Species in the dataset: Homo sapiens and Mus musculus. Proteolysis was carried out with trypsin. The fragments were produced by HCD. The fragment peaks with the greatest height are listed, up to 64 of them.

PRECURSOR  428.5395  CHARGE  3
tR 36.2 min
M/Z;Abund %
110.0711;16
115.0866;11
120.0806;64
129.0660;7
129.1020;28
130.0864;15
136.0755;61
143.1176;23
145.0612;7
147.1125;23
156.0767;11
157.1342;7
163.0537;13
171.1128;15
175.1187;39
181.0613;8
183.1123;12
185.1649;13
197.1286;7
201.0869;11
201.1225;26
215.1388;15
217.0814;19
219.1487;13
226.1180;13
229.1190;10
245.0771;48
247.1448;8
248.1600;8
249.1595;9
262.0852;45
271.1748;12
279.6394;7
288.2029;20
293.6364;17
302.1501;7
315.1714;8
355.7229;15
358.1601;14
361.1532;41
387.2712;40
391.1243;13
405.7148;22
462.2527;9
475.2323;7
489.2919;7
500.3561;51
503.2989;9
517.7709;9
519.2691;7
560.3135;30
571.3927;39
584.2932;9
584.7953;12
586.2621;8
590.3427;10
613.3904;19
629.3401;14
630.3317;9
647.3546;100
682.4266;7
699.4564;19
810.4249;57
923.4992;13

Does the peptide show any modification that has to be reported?
No reportable modification.

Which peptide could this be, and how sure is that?
SCAEFVSGSQLR (confidence 99%)

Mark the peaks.
120.0806 → immonium F
163.0537 → a2
175.1187 → y1
262.0852 → b3
271.1748 → y2-NH3
288.2029 → y2
315.1714 → y6-H2O 2+
391.1243 → b4
503.2989 → y4
560.3135 → y5
629.3401 → y6-H2O

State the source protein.
ATP synthase peripheral stalk subunit d, mitochondrial (Atp5pd, Q9DCX2, Mus musculus), residues 100 to 111.